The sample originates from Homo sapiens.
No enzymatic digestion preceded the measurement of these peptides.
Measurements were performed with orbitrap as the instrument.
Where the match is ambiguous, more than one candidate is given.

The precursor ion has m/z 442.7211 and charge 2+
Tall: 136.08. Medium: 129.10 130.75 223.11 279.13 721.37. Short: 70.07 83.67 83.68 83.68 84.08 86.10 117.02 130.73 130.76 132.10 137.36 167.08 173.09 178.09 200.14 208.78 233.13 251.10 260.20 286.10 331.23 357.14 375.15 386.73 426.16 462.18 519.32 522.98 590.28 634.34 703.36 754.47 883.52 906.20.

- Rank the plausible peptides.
  - YSDSTAKL (99%)

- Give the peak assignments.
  {"136.08": "imm Y", "223.11": "a2", "721.37": "y7", "260.20": "y2", "634.34": "y6", "519.32": "y5", "200.14": "internal-AK", "251.10": "b2", "86.10": "imm L/I", "132.10": "y1", "331.23": "y3", "375.15": "internal-DSTA", "703.36": "y7-18", "84.08": "imm K-17", "173.09": "internal-TA"}